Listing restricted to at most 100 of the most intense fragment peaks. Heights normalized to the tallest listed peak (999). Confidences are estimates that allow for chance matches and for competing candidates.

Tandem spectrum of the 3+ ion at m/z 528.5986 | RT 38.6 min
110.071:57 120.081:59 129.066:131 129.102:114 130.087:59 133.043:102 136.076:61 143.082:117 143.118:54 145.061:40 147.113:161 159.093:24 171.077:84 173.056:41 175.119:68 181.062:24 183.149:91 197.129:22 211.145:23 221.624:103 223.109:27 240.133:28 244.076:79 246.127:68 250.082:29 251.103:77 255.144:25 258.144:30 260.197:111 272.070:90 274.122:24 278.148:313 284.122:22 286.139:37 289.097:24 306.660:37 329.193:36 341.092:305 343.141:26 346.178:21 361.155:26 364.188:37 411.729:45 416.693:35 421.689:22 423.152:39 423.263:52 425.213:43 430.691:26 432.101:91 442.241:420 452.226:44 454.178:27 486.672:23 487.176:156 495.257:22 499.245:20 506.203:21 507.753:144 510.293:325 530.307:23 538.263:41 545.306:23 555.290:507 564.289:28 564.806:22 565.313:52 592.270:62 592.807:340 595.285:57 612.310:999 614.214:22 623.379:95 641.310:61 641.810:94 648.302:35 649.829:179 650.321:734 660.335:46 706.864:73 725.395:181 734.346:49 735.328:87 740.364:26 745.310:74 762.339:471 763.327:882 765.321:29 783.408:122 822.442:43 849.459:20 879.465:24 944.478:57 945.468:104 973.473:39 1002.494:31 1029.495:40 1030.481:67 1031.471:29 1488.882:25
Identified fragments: 175.119 (y1), 329.193 (y3), 442.241 (y4), 221.624 (y4²⁺), 555.290 (y5), 278.148 (y5²⁺), 612.310 (y6), 306.660 (y6²⁺), 173.056 (b2), 1029.495 (b11), 255.144 (y2-NH3), 425.213 (y4-NH3), 538.263 (y5-NH3), 595.285 (y6-NH3), 284.122 (b3-NH3), 171.077 (b4-NH3²⁺), 145.061 (a2), 240.133 (int. SAV-H2O), 258.144 (int. SAV)
Possible peptides:
1. GDKGDSAVIEGP(ox)P(ox)GPR (very weak, 35%)
2. GDKGDSAVEIGP(ox)P(ox)GPR (very weak, 5%)
3. something else (weak, 60%)
Measured neutral mass: 1582.774 Da

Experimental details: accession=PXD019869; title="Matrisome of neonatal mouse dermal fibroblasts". This one is from Mus musculus. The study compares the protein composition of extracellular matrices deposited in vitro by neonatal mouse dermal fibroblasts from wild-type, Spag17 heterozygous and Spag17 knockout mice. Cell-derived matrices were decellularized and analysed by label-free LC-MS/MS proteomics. The sample: material: extracellular matrix deposited by neonatal dermal fibroblasts; genotype: wild type; extract: decellularized matrix, urea solubilized, deglycosylated, Lys-C/trypsin digest. Proteins were cut into peptides with trypsin. The spectra were recorded on LTQ Orbitrap Velos.